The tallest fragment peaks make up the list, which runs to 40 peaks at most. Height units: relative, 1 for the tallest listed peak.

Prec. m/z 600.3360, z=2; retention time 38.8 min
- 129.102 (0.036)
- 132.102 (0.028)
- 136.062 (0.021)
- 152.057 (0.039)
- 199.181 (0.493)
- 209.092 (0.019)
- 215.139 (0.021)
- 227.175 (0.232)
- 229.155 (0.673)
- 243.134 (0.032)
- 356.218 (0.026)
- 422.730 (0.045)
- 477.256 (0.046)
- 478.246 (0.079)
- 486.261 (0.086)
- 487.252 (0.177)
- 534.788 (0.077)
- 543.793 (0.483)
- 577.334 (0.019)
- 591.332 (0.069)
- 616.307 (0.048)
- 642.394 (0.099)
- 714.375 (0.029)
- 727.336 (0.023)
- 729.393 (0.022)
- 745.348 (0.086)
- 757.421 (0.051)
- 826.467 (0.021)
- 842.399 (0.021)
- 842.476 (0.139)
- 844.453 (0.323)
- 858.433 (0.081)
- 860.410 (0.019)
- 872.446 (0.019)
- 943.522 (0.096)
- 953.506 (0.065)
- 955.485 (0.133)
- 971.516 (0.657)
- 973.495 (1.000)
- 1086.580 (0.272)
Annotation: 132.10 -> y1, 199.18 -> a2, 215.14 -> int(LE-CO), 227.18 -> b2, 229.16 -> y2, 243.13 -> int(LE), 356.22 -> b3, 422.73 -> y7 2+, 477.26 -> b8-H2O 2+, 478.25 -> y8-H2O 2+, 486.26 -> b8 2+, 487.25 -> y8 2+, 534.79 -> b9 2+, 543.79 -> y9 2+, 591.33 -> p-H2O 2+, 642.39 -> y5, 714.38 -> b6, 757.42 -> y6, 842.48 -> b7, 844.45 -> y7, 943.52 -> a8, 953.51 -> b8-H2O, 955.49 -> y8-H2O, 971.52 -> b8, 973.50 -> y8, 1086.58 -> y9
Rank 1: ILESDRKEPL, probability 99%
Formula: C52H90N14O18
Calculated mass: 1198.6558 Da
Precursor mass error: +1.4 ppm
Share of listed intensity explained: 92%
Species: Homo sapiens
Residues whose order the peaks leave open: none

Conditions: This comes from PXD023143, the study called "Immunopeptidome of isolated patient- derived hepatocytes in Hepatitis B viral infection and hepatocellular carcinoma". Source organism: Homo sapiens. Experimental condition: extract: HLA-I bound peptides (immunoprecipitation). Enzyme: none (no digestion step). These are HCD spectra acquired on Orbitrap Fusion Lumos.